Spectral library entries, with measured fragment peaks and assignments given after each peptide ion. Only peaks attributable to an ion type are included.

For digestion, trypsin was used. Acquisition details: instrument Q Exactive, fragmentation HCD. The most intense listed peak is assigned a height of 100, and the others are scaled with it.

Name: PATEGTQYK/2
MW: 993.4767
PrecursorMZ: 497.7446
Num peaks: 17
129.102 51 y1-H2O
130.086 27 y1-NH3
136.076 93 immonium Y
141.102 100 a2
147.113 39 y1
169.097 69 b2
269.123 17 int. GTQ-H2O
270.143 10 b3
287.134 14 int. GTQ
310.175 26 y2
421.209 14 y3-NH3
488.738 10 precursor-H2O²⁺
708.322 53 y6-NH3
725.342 17 y6
826.393 56 y7
879.412 11 y8-H2O
897.431 44 y8
Probability: 99%

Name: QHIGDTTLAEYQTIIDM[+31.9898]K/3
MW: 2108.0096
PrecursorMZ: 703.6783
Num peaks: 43
110.071 9 immonium H
129.102 16 y1-H2O
130.086 8 y1-NH3
136.075 100 immonium Y
147.112 21 y1
173.091 7 int. AE-CO
185.128 7 int. LA
187.144 10 int. TL-CO
201.086 18 int. AE
215.138 15 int. TL
229.117 8 int. ID
249.098 17 b2-NH3
266.123 9 b2
292.127 24 int. YQ
310.142 66 y2
379.209 12 b3
392.146 7 int. IDM[+31.9898]
424.715 16 b8-H2O²⁺
425.168 57 y3
431.718 9 y7-H2O²⁺
469.236 7 b9²⁺
533.247 8 b5-H2O
534.234 14 b5-NH3
538.253 60 y4
634.294 7 b6-H2O
651.333 26 y5
721.336 9 b13-NH3²⁺
735.342 32 b7-H2O
752.384 45 y6
753.359 34 b7
848.424 14 b8-H2O
849.414 7 b8-NH3
863.416 22 y7-NH3
866.431 18 b8
880.438 15 y7
937.474 20 b9
1043.503 26 y8
1048.491 12 b10-H2O
1049.491 14 b10-NH3
1066.509 23 b10
1154.522 7 y9-H2O
1172.546 14 y9
1243.595 7 y10
Probability: 90%

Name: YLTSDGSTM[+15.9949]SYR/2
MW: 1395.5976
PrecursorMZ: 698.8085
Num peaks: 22
136.075 100 immonium Y
161.092 8 int. TS-CO
171.077 6 int. TS-H2O
175.118 8 y1
189.087 5 int. TS
215.138 6 int. LT
249.159 97 a2
277.153 28 b2
378.203 5 b3
425.212 6 y3
572.244 6 y4
673.293 5 y5
753.349 29 y7-CH4SO
760.324 5 y6
817.349 20 y7
868.377 14 y8-CH4SO
932.378 15 y8
955.408 19 y9-CH4SO
1019.409 20 y9
1056.458 47 y10-CH4SO
1102.427 5 y10-H2O
1120.456 24 y10
Probability: 99%